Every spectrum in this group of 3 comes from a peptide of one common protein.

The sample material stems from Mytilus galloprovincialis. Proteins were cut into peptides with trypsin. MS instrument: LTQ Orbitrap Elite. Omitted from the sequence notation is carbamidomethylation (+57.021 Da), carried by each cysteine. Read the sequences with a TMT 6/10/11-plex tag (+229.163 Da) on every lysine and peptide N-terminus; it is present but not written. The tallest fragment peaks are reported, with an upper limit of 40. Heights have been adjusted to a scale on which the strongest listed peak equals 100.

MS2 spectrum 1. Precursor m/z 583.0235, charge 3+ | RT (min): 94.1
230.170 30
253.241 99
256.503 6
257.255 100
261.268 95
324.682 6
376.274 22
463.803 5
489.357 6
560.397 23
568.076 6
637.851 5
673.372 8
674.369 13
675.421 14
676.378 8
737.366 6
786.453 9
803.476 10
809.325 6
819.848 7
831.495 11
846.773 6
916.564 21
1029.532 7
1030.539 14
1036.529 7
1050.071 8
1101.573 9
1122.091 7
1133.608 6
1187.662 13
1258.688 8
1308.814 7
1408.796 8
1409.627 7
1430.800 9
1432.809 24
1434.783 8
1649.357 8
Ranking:
* EKDIQDAIK [confident, 99%]
Fragment annotation:
whole tag	230.170
y(1)	376.274
y(2)	489.357
y(3)	560.397
y(4)	675.421
y(5)-NH3	786.453
y(5)	803.476
b(3)	831.495
y(6)	916.564
b(6)	1187.662
b(7)	1258.688

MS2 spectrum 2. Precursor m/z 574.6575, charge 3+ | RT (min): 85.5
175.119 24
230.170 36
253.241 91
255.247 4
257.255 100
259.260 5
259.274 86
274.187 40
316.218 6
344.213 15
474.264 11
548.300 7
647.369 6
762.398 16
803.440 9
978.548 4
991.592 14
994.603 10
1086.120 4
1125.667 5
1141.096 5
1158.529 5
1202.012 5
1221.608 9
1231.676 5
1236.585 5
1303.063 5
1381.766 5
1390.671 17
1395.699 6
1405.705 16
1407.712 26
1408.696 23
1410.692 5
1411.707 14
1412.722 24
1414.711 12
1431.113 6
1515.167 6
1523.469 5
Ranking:
* NFGVDKEAEVR [confident, 99%]
Fragment annotation:
y(1)	175.119
whole tag	230.170
y(2)	274.187
a(1)	316.218
b(1)	344.213
y(4)	474.264
b(3)	548.300
b(4)	647.369
b(5)	762.398
y(9)	1231.676

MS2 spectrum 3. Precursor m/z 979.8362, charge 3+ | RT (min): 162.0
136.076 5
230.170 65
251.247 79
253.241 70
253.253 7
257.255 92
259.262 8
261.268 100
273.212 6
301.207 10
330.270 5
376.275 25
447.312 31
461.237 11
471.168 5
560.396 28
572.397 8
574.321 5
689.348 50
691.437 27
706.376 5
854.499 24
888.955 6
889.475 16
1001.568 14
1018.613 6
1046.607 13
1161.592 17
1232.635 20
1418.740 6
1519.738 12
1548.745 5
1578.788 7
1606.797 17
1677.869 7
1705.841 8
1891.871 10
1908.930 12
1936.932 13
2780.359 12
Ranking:
* ACLDKPSCESVACFYMLAK [confident, 99%]
Fragment annotation:
imm Y	136.076
whole tag	230.170
a(1)	273.212
b(1)	301.207
y(1)	376.275
y(2)	447.312
b(2)	461.237
int(CFY)	471.168
y(3)	560.396
b(3)	574.321
b(4)	689.348
y(4)	691.437
y(5)	854.499
b(12)++	888.955
y(6)	1001.568
a(5)	1018.613
b(5)	1046.607
y(7)	1161.592
y(8)	1232.635
y(10)	1418.740
b(10)	1606.797
a(13)	1908.930
b(13)	1936.932

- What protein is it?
  Uncharacterized protein (MGAL_10B004155, A0A8B6H9Y8).

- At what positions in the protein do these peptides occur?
  EKDIQDAIK (30-38), NFGVDKEAEVR (131-141), ACLDKPSCESVACFYMLAK (142-160).

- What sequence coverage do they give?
  Coverage = 39/230 residues = 17%.